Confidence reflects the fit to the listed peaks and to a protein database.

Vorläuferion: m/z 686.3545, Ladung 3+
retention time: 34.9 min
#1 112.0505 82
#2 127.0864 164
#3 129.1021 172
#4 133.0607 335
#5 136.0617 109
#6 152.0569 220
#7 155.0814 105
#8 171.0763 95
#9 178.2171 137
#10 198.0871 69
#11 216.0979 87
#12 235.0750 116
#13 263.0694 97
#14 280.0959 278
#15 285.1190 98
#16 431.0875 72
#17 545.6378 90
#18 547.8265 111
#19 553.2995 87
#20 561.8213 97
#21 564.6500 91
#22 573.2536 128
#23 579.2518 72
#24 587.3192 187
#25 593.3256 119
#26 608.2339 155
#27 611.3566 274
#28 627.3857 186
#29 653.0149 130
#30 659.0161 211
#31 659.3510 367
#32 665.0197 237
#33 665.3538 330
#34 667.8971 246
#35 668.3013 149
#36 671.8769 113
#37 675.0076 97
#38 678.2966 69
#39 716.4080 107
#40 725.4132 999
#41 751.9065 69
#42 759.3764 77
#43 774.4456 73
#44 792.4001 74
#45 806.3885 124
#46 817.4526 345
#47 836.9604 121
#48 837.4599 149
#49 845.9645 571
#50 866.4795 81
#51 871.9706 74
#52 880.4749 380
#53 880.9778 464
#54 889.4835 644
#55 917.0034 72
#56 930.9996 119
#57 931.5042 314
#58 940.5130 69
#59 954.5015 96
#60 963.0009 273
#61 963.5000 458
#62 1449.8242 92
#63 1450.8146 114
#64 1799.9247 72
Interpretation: GPGEQQKRKIVLDPSGSM(ox)N
Conf.: 99%
Modified residues: oxidation on M18
Elemental formula: C85H145N27O30S
Theoretical neutral mass: 2056.0371 Da
Mass error: +2.2 ppm
Intensity explained: 61%
Cleavages seen: 9 of 18
Source protein: Complement factor B (CFB, P00751)
Species: Homo sapiens
Residues whose order the peaks leave open: G1-P2, G3-I10, P14-S15
Peak labels: 725.4132 b13++, 889.4835 b17++, 845.9645 b16++, 880.9778 b17-H2O++ iso1, 963.5000 b18++ iso1, 880.4749 b17-H2O++, 817.4526 b15++, 133.0607 y1+, 665.3538 parent-CH4SO+++ iso1, 280.0959 y2+, 611.3566 b11++, 963.0009 b18++, 667.8971 b12++, 665.0197 parent-CH4SO+++, 127.0864 a2+, 608.2339 y6+, 837.4599 b16-NH3++, 836.9604 b16-H2O++, 235.0750 int. SM(ox), 716.4080 b13-H2O++, 155.0814 b2+, 561.8213 b10++, 263.0694 y2-NH3+, 1449.8242 b13+, 216.0979 y2-CH4SO+, 579.2518 b6-H2O+

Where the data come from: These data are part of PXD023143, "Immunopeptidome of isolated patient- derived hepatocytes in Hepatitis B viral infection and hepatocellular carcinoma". Species sampled: Homo sapiens. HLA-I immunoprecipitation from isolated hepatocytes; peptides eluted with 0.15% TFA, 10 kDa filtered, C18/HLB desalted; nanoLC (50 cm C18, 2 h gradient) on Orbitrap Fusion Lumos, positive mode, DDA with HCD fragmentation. The sample: extract: HLA-I bound peptides (immunoprecipitation). Protease digestion: not performed. Note that the data were acquired on Orbitrap Fusion Lumos with HCD fragmentation.